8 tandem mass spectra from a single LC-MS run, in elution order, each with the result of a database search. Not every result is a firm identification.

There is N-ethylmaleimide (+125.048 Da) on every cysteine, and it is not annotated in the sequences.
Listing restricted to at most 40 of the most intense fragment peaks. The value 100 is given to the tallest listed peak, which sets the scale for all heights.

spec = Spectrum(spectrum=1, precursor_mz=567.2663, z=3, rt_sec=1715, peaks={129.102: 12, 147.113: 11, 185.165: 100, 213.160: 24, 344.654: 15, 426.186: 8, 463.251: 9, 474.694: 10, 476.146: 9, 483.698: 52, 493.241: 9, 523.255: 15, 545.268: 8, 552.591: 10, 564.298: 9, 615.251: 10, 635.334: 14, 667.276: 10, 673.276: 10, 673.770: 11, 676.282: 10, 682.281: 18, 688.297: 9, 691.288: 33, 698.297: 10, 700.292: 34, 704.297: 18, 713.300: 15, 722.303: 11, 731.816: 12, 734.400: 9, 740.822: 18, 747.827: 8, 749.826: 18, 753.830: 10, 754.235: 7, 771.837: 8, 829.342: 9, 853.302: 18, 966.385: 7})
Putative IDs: {"IVGQEHYDVATSTQK and an aluminium ion in place of three protons (+23.958 Da), position not fixed by the fragments": "fairly confident"}
Measured neutral mass: 1698.777 Da
Ions assigned:
| m/z | ion |
|---|---|
| 185.165 | a2 |
| 483.698 | b8 2+ |
| 213.160 | b2 |
| 344.654 | b6 2+ |
| 635.334 | y6 |
| 129.102 | y1-H2O |
| 147.113 | y1 |
| 474.694 | b8-H2O 2+ |
| 476.146 | int(GQE[Cation:Al]H) |
| 734.400 | y7 |
| 564.298 | y5 |
| 688.297 | b6 |
| 463.251 | y4 |
| 426.186 | b7 2+ |
| 966.385 | b8 |

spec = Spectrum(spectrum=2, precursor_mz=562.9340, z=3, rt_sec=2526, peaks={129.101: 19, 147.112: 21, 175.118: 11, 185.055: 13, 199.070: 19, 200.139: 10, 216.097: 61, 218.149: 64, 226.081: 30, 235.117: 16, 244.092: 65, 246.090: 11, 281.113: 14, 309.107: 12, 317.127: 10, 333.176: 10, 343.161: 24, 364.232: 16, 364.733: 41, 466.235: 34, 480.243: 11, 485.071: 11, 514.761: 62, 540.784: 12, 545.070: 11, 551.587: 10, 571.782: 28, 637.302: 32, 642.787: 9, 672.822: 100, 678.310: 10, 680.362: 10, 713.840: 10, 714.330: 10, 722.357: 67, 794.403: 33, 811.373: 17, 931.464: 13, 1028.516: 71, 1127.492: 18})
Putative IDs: {"N[Deamidated]QVAMNPHNTVFDAK": "leaning", "NQ[Deamidated]VAMNPHNTVFDAK": "doubtful"}
The doubt is over which residue is modified.
Measured neutral mass: 1685.780 Da
Ions assigned (first sequence):
| m/z | ion |
|---|---|
| 672.822 | y12 2+ |
| 1028.516 | y9 |
| 722.357 | y13 2+ |
| 244.092 | b2 |
| 218.149 | y2 |
| 514.761 | y9 2+ |
| 216.097 | a2 |
| 466.235 | y8 2+ |
| 794.403 | y7 |
| 637.302 | y11 2+ |
| 226.081 | b2-H2O |
| 571.782 | y10 2+ |
| 343.161 | b3 |
| 147.112 | y1 |
| 129.101 | y1-H2O |
| 235.117 | int(PH) |
| 931.464 | y8 |
| 246.090 | int(MN) |
| 480.243 | y4 |
| 317.127 | int(AMN) |
| 680.362 | y6 |
| 200.139 | y2-H2O |
| 333.176 | y3 |
| 713.840 | y13-NH3 2+ |

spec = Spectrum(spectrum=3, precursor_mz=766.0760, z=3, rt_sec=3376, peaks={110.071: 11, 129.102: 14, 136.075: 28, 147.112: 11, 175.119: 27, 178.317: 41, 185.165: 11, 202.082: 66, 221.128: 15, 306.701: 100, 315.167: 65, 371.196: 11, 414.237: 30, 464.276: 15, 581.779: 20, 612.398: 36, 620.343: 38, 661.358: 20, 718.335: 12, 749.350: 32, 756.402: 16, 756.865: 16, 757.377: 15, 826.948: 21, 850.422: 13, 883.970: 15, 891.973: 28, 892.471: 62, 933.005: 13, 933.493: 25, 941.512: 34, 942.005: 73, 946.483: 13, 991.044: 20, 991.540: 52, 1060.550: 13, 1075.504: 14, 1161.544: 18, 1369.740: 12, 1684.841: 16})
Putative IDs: {"SNIVVMAATNRPN[Deamidated]SIDPALRR": "leaning", "SNIVVMAATN[Deamidated]RPNSIDPALRR": "doubtful"}
The doubt is over which residue is modified.
Measured neutral mass: 2295.206 Da
Ions assigned (first sequence):
| m/z | ion |
|---|---|
| 306.701 | y5 2+ |
| 942.005 | y17 2+ |
| 202.082 | b2 |
| 315.167 | b3 |
| 892.471 | y16 2+ |
| 991.540 | y18 2+ |
| 612.398 | y5 |
| 414.237 | b4 |
| 175.119 | y1 |
| 933.493 | y17-NH3 2+ |
| 826.948 | y15 2+ |
| 661.358 | y18 3+ |
| 1684.841 | b16 |
| 464.276 | y8 2+ |
| 933.005 | y17-H2O 2+ |

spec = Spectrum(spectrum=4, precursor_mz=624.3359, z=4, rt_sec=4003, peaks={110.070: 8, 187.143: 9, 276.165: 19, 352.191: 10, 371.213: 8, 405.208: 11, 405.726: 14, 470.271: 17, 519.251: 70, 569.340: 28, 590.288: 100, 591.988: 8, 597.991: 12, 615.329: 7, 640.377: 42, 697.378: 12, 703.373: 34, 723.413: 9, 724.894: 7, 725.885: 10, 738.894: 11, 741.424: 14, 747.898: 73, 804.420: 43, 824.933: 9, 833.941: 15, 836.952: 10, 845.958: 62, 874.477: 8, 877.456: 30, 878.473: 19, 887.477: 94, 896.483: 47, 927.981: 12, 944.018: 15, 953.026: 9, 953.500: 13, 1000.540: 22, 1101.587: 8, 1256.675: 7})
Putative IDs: {"DRVVVATSSS[Formyl]LLHTPVTLANETR": "tentative", "DRVVVATSS[Formyl]SLLHTPVTLANETR": "tentative"}
The doubt is over which residue is modified.
Measured neutral mass: 2493.314 Da
Ions assigned (first sequence):
| m/z | ion |
|---|---|
| 590.288 | y5 |
| 887.477 | b17-H2O 2+ |
| 747.898 | b14 2+ |
| 519.251 | y4 |
| 845.958 | b16 2+ |
| 896.483 | b17 2+ |
| 804.420 | y7 |
| 640.377 | b6 |
| 703.373 | y6 |
| 877.456 | y16 2+ |
| 569.340 | b5 |
| 1000.540 | y9 |
| 276.165 | y2 |
| 470.271 | b4 |
| 944.018 | b18-H2O 2+ |
| 833.941 | y15 2+ |
| 741.424 | b7 |
| 405.726 | b8-H2O 2+ |
| 597.991 | b17 3+ |
| 927.981 | y17 2+ |
| 697.378 | b13 2+ |
| 405.208 | y3 |
| 738.894 | b14-H2O 2+ |
| 352.191 | y6 2+ |
| 836.952 | b16-H2O 2+ |
| 723.413 | b7-H2O |
| 824.933 | y15-H2O 2+ |
| 953.026 | b18 2+ |
| 371.213 | b7 2+ |
| 110.070 | immonium H |
| 1101.587 | y10 |
| 1256.675 | b12 |

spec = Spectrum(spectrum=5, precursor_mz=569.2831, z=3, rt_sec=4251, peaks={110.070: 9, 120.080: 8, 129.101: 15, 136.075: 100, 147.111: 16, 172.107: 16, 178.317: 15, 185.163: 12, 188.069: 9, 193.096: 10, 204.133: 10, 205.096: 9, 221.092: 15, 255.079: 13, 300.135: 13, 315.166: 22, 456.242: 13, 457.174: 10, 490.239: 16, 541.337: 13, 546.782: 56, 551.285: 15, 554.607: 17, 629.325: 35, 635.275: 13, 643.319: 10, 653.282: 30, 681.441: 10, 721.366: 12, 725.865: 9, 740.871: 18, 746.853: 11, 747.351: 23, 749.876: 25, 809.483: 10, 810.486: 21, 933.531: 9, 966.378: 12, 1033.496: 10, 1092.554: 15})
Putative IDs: {"YGGVYSVTLIPGDGVGK + an aluminium ion in place of three protons (+23.958 Da) (site open)": "tentative"}
Measured neutral mass: 1704.827 Da
Ions assigned:
| m/z | ion |
|---|---|
| 136.075 | immonium Y |
| 653.282 | y7 |
| 147.111 | y1 |
| 221.092 | b2 |
| 129.101 | y1-H2O |
| 635.275 | y7-H2O |
| 204.133 | y2 |
| 193.096 | a2 |

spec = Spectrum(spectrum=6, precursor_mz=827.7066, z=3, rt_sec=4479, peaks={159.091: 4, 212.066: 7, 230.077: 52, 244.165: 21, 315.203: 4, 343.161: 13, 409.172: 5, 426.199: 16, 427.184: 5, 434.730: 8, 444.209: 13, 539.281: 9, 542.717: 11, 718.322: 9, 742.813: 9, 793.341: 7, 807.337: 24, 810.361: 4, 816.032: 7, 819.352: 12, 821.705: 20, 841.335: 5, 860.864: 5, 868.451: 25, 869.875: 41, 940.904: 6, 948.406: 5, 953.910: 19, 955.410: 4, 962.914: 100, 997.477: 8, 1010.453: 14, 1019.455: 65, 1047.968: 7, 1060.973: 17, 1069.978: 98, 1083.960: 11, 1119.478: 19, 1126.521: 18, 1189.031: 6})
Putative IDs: {"DNLTLWTSDLSAEEPAQQEAPK, carrying a calcium ion in place of two protons (+37.947 Da) at an undetermined site": "fairly confident"}
Measured neutral mass: 2480.098 Da
Ions assigned:
| m/z | ion |
|---|---|
| 962.914 | y17 2+ |
| 1069.978 | y19 2+ |
| 1019.455 | y18 2+ |
| 230.077 | b2 |
| 869.875 | y16 2+ |
| 868.451 | y8 |
| 244.165 | y2 |
| 821.705 | precursor-H2O 3+ |
| 953.910 | y17-H2O 2+ |
| 1060.973 | y19-H2O 2+ |
| 426.199 | b4-H2O |
| 1010.453 | y18-H2O 2+ |
| 444.209 | b4 |
| 343.161 | b3 |
| 819.352 | y15 2+ |
| 539.281 | b5-H2O |
| 434.730 | y8 2+ |
| 212.066 | b2-H2O |
| 860.864 | y16-H2O 2+ |
| 427.184 | b4-NH3 |
| 315.203 | y3 |
| 159.091 | immonium W |

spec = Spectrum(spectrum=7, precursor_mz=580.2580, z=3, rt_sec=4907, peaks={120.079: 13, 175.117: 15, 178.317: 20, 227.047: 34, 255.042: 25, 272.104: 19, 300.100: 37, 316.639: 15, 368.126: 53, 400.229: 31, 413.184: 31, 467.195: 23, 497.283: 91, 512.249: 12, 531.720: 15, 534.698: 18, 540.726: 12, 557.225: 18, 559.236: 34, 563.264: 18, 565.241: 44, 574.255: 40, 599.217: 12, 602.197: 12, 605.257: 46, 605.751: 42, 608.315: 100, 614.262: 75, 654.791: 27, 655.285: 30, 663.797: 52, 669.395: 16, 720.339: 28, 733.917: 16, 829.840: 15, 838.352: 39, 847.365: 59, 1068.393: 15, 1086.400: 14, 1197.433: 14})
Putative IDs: {"CALVFGQMNEPPGAR + an aluminium ion in place of three protons (+23.958 Da) (site open)": "fairly confident"}
Measured neutral mass: 1737.752 Da
Ions assigned:
| m/z | ion |
|---|---|
| 497.283 | y5 |
| 614.262 | y11 2+ |
| 663.797 | y12 2+ |
| 605.257 | y11-H2O 2+ |
| 605.751 | y11-NH3 2+ |
| 574.255 | precursor-H2O 3+ |
| 300.100 | b2 |
| 413.184 | b3 |
| 400.229 | y4 |
| 655.285 | y12-NH3 2+ |
| 720.339 | y13 2+ |
| 654.791 | y12-H2O 2+ |
| 272.104 | a2 |
| 175.117 | y1 |
| 531.720 | y10-H2O 2+ |
| 316.639 | y6-H2O 2+ |
| 120.079 | immonium F |
| 540.726 | y10 2+ |
| 512.249 | b4 |

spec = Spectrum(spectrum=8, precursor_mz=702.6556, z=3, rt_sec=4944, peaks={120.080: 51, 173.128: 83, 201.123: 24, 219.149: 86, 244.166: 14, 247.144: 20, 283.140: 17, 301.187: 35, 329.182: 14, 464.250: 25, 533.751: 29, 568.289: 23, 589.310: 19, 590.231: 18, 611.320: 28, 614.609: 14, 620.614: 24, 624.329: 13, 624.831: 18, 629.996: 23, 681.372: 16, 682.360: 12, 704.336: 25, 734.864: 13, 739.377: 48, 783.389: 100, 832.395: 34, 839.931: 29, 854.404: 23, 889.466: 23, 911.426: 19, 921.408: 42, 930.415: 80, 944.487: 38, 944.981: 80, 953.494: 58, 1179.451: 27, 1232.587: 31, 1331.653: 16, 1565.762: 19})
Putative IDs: {"FVPGQWVIDEGDGAFYGPK, carrying an aluminium ion in place of three protons (+23.958 Da) at an undetermined site": "fairly confident"}
Measured neutral mass: 2104.945 Da
Ions assigned:
| m/z | ion |
|---|---|
| 219.149 | a2 |
| 930.415 | y17 2+ |
| 120.080 | immonium F |
| 739.377 | y7 |
| 921.408 | y17-H2O 2+ |
| 301.187 | y3 |
| 611.320 | y5 |
| 1179.451 | y11 |
| 464.250 | y4 |
| 620.614 | y17 3+ |
| 854.404 | y8 |
| 568.289 | int(PGQWV) |
| 247.144 | b2 |
| 911.426 | y9 |
| 590.231 | y11 2+ |
| 283.140 | int(PGQ) |
| 681.372 | int(PGQWVI) |
| 244.166 | y2 |
| 682.360 | y6 |

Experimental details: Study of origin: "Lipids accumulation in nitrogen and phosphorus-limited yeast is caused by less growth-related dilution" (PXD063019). The study's record names Yarrowia lipolytica and Rhodotorula toruloides. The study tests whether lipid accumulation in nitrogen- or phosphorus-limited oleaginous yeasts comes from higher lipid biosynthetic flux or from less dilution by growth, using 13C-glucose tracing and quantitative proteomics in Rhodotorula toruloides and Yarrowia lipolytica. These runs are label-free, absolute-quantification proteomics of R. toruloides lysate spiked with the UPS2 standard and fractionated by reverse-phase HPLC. Experimental condition: strain: IFO0880; material: cells; method: label-free data-dependent acquisition, Orbitrap Fusion Lumos. Proteolytic enzyme: trypsin. Peptide fragmentation: HCD.